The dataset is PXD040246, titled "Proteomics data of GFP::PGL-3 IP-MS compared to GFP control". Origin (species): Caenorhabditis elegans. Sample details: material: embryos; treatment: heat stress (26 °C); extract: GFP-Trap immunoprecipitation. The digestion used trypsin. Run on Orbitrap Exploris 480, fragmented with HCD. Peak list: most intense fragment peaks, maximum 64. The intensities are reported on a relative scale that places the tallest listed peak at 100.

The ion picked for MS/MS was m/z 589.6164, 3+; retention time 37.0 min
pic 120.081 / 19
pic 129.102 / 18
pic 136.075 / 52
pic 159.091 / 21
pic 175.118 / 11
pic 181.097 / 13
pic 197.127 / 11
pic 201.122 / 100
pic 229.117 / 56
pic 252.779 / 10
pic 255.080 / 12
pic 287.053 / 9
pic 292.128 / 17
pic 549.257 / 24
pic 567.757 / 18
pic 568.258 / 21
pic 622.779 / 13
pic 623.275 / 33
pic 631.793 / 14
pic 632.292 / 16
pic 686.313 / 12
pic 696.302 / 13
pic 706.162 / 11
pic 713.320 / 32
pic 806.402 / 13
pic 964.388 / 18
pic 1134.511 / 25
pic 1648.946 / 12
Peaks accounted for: y1 +R (175.118), y5 (549.257), y6 +H (686.313), y8 +DY (964.388), y10 +GL (1134.511), y10++ (567.757), y11++ +Q (631.793), y12++ +Y (713.320), b2 +DI (229.117), y11-H2O++ (622.779), y11-NH3++ (623.275), a2 (201.122), YQ internal (292.128), imm. Y (136.075), y10++ iso1 (568.258), y11++ iso1 (632.292)
Proposed sequence: DILYQGLDYHGTESR 0.99
Chemical formula: C77H115N21O27
Calculated monoisotopic mass: 1765.8271 Da
Explained intensity: 74%
Backbone bonds with an ion: 8 of 14
Measured neutral mass: 1765.827 Da